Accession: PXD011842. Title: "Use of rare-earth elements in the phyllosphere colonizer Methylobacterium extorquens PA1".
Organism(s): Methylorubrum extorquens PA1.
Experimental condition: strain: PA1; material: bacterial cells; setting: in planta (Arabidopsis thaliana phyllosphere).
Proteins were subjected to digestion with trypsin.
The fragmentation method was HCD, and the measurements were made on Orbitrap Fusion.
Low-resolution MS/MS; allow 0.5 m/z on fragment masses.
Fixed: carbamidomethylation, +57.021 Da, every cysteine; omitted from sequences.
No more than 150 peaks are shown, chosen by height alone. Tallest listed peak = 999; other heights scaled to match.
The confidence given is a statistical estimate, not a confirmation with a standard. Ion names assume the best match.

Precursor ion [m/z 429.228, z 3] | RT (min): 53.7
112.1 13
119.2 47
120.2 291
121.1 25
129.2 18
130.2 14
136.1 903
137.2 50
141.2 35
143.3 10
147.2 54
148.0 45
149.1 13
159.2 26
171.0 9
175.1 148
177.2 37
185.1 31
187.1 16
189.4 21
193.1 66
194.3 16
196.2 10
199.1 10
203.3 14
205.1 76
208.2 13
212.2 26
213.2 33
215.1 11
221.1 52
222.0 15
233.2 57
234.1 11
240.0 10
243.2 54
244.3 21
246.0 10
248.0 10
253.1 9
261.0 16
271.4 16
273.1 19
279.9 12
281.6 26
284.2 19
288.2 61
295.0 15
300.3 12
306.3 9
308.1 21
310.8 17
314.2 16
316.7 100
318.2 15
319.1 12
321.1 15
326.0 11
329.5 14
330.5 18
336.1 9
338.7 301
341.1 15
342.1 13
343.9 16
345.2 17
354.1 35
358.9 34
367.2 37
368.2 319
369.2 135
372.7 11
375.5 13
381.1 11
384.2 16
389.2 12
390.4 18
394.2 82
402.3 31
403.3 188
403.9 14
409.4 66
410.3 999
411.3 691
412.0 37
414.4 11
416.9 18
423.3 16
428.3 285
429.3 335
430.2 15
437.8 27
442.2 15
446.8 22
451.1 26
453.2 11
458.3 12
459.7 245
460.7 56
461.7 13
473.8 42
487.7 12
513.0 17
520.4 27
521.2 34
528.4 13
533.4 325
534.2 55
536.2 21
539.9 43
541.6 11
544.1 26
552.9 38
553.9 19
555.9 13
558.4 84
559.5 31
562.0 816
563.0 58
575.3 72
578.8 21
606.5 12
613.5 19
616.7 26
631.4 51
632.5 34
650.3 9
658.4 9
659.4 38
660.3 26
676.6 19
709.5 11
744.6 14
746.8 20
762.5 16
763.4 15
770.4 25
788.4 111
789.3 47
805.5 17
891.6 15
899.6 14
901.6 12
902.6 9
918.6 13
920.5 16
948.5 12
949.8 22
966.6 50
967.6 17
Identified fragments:
y(1) +R: 175.1
y(4) +PFR: 575.3
y(5)²⁺ +T: 338.7
y(6)²⁺ +E: 403.3
y(7)²⁺ +I: 459.7
y(8)²⁺ +F: 533.4
y(9)²⁺ +G: 562.0
b(2) +YG: 221.1
b(3) +F: 368.2
y(4)-NH3: 558.4
y(6)-NH3: 788.4
y(6)-H2O²⁺: 394.2
a(2): 193.1
imm F: 120.2
imm Y: 136.1
y(4)-NH3+i: 559.5
y(6)-NH3+i: 789.3
Top candidate: YGFIETPFRR
Match confidence: confident
Elemental formula: C61H88N16O15
Calculated monoisotopic mass: 1284.6615 Da
Intensity explained: 43%
Bond coverage: 7 of 9
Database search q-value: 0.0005
Protein: DNA-directed RNA polymerase subunit beta (rpoB, A9W8N8)
Species: Methylorubrum extorquens
Residues the ladder does not order: P7-R9